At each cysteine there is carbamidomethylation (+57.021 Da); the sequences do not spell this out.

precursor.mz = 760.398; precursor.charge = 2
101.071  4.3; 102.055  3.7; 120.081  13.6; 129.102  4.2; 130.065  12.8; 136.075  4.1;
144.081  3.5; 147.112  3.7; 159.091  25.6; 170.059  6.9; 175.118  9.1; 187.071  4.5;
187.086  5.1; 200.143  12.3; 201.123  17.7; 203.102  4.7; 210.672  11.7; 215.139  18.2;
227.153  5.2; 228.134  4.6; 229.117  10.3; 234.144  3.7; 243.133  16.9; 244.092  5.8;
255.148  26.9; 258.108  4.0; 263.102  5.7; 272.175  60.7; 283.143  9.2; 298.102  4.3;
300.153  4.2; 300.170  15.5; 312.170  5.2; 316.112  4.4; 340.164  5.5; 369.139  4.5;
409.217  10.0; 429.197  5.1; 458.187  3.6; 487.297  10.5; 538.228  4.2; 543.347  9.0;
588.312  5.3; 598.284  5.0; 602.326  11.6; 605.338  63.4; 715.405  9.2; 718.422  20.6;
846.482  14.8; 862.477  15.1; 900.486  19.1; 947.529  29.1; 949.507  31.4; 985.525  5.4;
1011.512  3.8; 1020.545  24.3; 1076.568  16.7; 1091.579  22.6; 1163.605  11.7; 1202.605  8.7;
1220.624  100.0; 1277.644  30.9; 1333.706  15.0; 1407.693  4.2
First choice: IEGEAASFLDQIAR (90%)
Modifications: none
Monoisotopic mass: 1518.7678 Da
Residues whose order the peaks leave open: I1-E2, Q11-A13
Annotated peaks: y11+ (1220.624) | y8+ (949.507) | y12+ (1277.644) | y9+ (1020.545) | y10+ (1091.579) | a2+ (215.139) | b2+ (243.133) | y7+ (862.477) | Imm-F (120.081) | y5+ (602.326) | y4+ (487.297) | y6+ (715.405) | y1+ (175.118) | y11-H2O+ (1202.605) | b4+ (429.197) | internal EGE (316.112) | internal EGE-H2O (298.102) | Imm-Q (101.071) | b3+ (300.153) | internal GEA (258.108) | Imm-E (102.055)
Looks chimeric with: WLGSETQLPVSFR, charge 2, m/z 760.40; its peaks: b2+ (300.170) | y3+ (409.217) | y5+ (605.338) | y6+ (718.422) | y7+ (846.482) | y8+ (947.529) | y9+ (1076.568) | y10+ (1163.605) | y12+ (1333.706)

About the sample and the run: Source organism: Actinia fragacea. Recorded for this sample: material: nematocysts; extract: SDT buffer protein extract, trypsin digest. The peptides result from digestion with trypsin. Recorded on Q Exactive HF.